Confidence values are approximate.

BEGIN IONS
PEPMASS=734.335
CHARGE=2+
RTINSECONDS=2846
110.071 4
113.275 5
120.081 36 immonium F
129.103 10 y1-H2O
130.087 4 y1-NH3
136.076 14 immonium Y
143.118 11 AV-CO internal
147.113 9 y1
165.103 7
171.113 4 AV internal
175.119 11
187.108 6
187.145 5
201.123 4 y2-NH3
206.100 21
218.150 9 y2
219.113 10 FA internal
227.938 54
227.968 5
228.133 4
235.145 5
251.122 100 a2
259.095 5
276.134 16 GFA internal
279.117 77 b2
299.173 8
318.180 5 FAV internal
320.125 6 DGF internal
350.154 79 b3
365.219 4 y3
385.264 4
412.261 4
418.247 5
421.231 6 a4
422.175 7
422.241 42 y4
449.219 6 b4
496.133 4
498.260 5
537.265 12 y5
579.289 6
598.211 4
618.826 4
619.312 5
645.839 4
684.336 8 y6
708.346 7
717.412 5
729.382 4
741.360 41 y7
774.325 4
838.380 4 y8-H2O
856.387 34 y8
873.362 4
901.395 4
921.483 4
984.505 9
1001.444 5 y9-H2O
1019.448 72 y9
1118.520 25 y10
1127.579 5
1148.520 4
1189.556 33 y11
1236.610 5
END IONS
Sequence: MFAVYDGFDGFAK
Estimated probability: 0.99
Modifications: none; Theoretical neutral mass: 1466.6540 Da; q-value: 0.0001

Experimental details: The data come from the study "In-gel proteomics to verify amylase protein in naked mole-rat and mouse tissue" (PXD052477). Species listed for the study: Mus musculus and Heterocephalus glaber. Experimental condition: extract: in-gel tryptic digest. Protease used: trypsin. Mass spectrometer Orbitrap Exploris 480, fragmentation HCD.